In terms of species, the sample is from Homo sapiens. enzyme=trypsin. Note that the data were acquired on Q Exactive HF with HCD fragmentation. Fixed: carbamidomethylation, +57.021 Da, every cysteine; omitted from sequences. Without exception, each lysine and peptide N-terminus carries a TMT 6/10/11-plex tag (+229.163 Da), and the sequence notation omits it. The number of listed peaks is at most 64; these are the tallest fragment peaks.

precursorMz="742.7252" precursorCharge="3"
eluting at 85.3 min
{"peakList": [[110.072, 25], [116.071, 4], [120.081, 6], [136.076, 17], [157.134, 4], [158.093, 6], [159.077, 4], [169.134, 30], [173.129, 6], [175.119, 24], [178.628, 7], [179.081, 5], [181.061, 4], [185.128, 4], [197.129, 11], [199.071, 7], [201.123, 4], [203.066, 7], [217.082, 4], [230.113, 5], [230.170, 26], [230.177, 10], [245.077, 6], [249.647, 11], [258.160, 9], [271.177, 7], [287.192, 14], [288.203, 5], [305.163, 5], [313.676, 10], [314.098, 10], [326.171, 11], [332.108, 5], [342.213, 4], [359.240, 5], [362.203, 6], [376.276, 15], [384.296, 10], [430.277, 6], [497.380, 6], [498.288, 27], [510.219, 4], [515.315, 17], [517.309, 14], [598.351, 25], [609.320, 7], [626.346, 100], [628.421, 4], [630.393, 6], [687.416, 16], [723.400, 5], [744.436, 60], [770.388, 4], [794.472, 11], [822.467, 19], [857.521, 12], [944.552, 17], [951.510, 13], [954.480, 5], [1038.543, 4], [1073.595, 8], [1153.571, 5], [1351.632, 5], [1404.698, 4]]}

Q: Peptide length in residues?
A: Residues: 20.

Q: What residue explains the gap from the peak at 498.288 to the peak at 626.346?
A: The residue matching the gap of 128.058 is glutamine (Q), residue mass 128.059.

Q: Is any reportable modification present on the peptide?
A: Negative.

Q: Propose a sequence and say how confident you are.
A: GPNQPVESDESLGGLSAALR
Confidence: near certain

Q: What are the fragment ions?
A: internal AL-CO = 157.13, y1-NH3 = 158.09, internal SA = 159.08, internal PV-CO = 169.13, internal SL-CO = 173.13, y1 = 175.12, internal AL = 185.13, internal PV = 197.13, internal ES-H2O = 199.07, internal SL = 201.12, internal SD = 203.07, internal ES = 217.08, internal SAA = 230.11, cleaved tag = 230.17, internal DE = 245.08, y2-NH3 = 271.18, b1 = 287.19, y2 = 288.20, internal ESD-H2O = 314.10, internal PVE = 326.17, internal ESD = 332.11, y3-NH3 = 342.21, y3 = 359.24, y4 = 430.28, b3 = 498.29, y5 = 517.31, a4 = 598.35, b4-NH3 = 609.32, b4 = 626.35, y6 = 630.39, y7 = 687.42, b5 = 723.40, y8 = 744.44, a6 = 794.47, b6 = 822.47, y9 = 857.52, y10 = 944.55, b7 = 951.51, b8 = 1038.54, y11 = 1073.60, b9 = 1153.57, b11-H2O = 1351.63, y14 = 1404.70